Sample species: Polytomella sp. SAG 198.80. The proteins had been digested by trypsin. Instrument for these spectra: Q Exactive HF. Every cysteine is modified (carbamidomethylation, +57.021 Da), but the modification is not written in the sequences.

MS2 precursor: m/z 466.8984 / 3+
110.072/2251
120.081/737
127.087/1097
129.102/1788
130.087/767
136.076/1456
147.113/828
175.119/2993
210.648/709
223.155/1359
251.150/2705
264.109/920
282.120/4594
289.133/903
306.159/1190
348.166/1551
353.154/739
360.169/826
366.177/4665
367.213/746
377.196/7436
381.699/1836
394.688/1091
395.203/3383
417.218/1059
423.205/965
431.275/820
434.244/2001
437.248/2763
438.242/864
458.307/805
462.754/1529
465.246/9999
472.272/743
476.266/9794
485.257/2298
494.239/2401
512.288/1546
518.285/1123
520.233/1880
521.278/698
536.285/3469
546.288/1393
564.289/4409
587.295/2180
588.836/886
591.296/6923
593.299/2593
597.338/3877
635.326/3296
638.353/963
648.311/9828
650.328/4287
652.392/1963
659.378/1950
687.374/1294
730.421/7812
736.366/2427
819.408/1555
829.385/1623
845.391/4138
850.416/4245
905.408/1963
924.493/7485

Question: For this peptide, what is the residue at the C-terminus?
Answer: That is arginine (R).

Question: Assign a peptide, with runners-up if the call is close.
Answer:
  HLDVAGGTGDVAMR (secure)

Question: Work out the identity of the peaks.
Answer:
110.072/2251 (imm H)
120.081/737 (?)
127.087/1097 (?)
129.102/1788 (?)
130.087/767 (?)
136.076/1456 (?)
147.113/828 (?)
175.119/2993 (y1)
210.648/709 (?)
223.155/1359 (a2)
251.150/2705 (b2)
264.109/920 (?)
282.120/4594 (?)
289.133/903 (y2-NH3)
306.159/1190 (y2)
348.166/1551 (b3-H2O)
353.154/739 (?)
360.169/826 (y3-NH3)
366.177/4665 (b3)
367.213/746 (?)
377.196/7436 (y3)
381.699/1836 (?)
394.688/1091 (y8-H2O++)
395.203/3383 (?)
417.218/1059 (?)
423.205/965 (y9-H2O++)
431.275/820 (?)
434.244/2001 (?)
437.248/2763 (a4)
438.242/864 (?)
458.307/805 (?)
462.754/1529 (?)
465.246/9999 (b4)
472.272/743 (?)
476.266/9794 (y4)
485.257/2298 (?)
494.239/2401 (?)
512.288/1546 (?)
518.285/1123 (?)
520.233/1880 (?)
521.278/698 (?)
536.285/3469 (b5)
546.288/1393 (?)
564.289/4409 (?)
587.295/2180 (?)
588.836/886 (?)
591.296/6923 (y5)
593.299/2593 (b6)
597.338/3877 (?)
635.326/3296 (?)
638.353/963 (?)
648.311/9828 (y6)
650.328/4287 (b7)
652.392/1963 (?)
659.378/1950 (?)
687.374/1294 (?)
730.421/7812 (?)
736.366/2427 (?)
819.408/1555 (?)
829.385/1623 (?)
845.391/4138 (y9-H2O)
850.416/4245 (?)
905.408/1963 (b10-H2O)
924.493/7485 (?)

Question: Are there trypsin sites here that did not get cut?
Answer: No, none.